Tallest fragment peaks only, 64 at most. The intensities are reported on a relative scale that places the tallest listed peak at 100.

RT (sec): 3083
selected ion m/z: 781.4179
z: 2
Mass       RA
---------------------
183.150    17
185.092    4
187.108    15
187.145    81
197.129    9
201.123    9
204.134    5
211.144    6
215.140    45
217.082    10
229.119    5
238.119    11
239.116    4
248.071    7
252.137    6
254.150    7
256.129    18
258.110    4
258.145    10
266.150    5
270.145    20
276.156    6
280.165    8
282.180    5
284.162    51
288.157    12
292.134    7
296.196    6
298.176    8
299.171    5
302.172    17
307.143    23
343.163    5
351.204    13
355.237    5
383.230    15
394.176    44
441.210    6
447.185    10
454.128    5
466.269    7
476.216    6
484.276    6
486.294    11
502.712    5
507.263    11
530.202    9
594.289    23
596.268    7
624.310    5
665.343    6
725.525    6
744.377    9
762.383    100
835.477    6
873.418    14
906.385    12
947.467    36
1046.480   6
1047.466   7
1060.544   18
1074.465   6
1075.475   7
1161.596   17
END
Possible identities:
1) TLSVTIGQPASISC[Carbamidomethyl]K (99%)
Modifications: carbamidomethylation on C14
Molecular formula: C66H116N18O23S
Monoisotopic mass: 1560.8181 Da
Mass error: +2.0 ppm
Observed mass: 1560.821 Da
Order taken from the database: T1-L2, G7-Q8, P9-A10, C14-K15
Peak labels: 307.143 = y2, 394.176 = y3, 507.263 = y4, 594.289 = y5, 762.383 = y7, 947.467 = y9, 1060.544 = y10, 1161.596 = y11, 215.140 = b2, 302.172 = b3, 744.377 = y7-H2O, 873.418 = y8-NH3, 665.343 = y13-H2O²⁺, 197.129 = b2-H2O, 284.162 = b3-H2O, 383.230 = b4-H2O, 484.276 = b5-H2O, 187.145 = a2, 187.108 = int(SV), 201.123 = int(LS), 238.119 = int(PAS-H2O), 248.071 = int(SC[Carbamidomethyl]), 256.129 = int(PAS), 270.145 = int(SVT-H2O), 288.157 = int(SVT), 299.171 = int(IGQ)

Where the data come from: Digestion of the proteins employed trypsin. Note that the data were acquired on Q Exactive with HCD fragmentation.